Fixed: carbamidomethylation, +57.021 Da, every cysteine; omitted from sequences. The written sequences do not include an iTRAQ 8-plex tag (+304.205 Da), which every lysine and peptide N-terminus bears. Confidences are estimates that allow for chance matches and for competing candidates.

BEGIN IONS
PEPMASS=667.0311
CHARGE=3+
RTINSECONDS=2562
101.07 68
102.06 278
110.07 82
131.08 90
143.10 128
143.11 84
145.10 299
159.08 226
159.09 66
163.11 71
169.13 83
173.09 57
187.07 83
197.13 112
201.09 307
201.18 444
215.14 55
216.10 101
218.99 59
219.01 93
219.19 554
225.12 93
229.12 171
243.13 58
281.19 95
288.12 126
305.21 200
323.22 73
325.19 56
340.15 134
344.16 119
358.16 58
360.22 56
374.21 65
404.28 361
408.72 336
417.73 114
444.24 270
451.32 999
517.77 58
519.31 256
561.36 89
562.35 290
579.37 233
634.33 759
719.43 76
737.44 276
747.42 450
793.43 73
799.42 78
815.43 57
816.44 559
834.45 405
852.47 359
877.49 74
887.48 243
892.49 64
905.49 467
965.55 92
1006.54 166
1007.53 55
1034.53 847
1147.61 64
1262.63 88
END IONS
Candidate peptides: {"VDDLSAELDASQK": "99%"}
Chemical formula: C71[13C]14H143N21[15N]2O31
Calculated monoisotopic mass: 1998.0731 Da
Share of listed intensity explained: 74%
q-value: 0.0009
Precursor neutral mass: 1998.071 Da
Stretches of unproven order: A10-S11
Annotation:
ion	m/z
y1	451.32
y2	579.37
y4	737.44
y5	852.47
y6	965.55
b1	404.28
b2	519.31
b3	634.33
b4	747.42
b5	834.45
b6	905.49
b7	1034.53
b8	1147.61
b9	1262.63
y2-H2O	561.36
y2-NH3	562.35
y3-NH3 2+	325.19
y4-H2O	719.43
y4-H2O 2+	360.22
y5-H2O 2+	417.73
b5-H2O	816.44
b6-H2O	887.48
a6	877.49
a7	1006.54
int. SA-CO	131.08
int. SA	159.08
int. AE-CO	173.09
int. DA	187.07
int. AE	201.09
int. EL-CO	215.14
int. SQ	216.10
int. EL-H2O	225.12
int. DL	229.12
int. EL	243.13
int. SAE	288.12
int. ELD-H2O	340.15
int. ELD	358.16
immonium Q	101.07
immonium E	102.06
cleaved tag	305.21

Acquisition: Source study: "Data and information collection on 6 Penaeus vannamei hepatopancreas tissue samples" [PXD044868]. Sample from Penaeus vannamei. Proteins were digested with trypsin. Analysis was carried out on Q Exactive HF.